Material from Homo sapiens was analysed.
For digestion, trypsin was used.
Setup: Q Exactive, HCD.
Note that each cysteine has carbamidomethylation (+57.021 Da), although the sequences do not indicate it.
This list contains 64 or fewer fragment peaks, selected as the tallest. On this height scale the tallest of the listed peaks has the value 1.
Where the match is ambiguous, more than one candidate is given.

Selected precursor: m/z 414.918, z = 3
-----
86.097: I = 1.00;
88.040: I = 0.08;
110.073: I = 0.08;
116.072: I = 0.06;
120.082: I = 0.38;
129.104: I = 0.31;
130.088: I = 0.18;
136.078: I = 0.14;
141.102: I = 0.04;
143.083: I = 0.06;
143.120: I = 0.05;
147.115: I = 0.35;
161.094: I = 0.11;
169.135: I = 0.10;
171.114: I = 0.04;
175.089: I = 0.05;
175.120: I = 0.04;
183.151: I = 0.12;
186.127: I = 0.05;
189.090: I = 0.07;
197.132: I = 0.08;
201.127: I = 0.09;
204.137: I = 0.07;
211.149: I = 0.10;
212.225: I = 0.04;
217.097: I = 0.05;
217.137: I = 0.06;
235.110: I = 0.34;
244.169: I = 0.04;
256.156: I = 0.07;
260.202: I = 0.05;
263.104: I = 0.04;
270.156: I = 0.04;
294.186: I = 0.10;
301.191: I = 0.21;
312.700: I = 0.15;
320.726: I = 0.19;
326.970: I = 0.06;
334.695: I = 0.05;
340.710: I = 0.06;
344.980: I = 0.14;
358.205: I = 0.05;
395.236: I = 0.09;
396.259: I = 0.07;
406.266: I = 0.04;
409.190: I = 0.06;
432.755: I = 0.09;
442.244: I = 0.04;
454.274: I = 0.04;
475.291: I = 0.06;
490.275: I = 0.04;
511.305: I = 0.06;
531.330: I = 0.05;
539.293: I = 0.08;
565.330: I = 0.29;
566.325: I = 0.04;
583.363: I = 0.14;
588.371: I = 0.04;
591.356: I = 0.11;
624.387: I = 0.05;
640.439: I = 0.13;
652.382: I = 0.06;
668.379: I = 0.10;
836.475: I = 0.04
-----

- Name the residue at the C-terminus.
  K, lysine.

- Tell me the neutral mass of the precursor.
  1241.732 Da, where the mass equals 3 times (m/z − 1.00728).

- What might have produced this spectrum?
  LGDRPIPVTFK
Chance of being right: 99%

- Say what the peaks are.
  immonium L/I 86.097, immonium D 88.040, immonium F 120.082, y1-H2O 129.104, y1-NH3 130.088, a2 143.120, y1 147.115, b2 171.114, b5++ 270.156, y2 294.186, y3 395.236, b4 442.244, b9++ 475.291, a5 511.305, b5 539.293, y10++ 565.330, y5 591.356, a6 624.387, b6 652.382

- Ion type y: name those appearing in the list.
  y1, y2, y3, y5 and y10.

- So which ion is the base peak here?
  Assignment for m/z 86.097: immonium L/I, i.e. the immonium ion of leucine or isoleucine.

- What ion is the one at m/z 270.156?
  At m/z 270.156 the ion is b5++, which denotes the first 5 residues (LGDRP), charge 2+.

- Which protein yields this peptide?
  TraB domain-containing protein (TRABD, Q9H4I3), residues 188 to 198.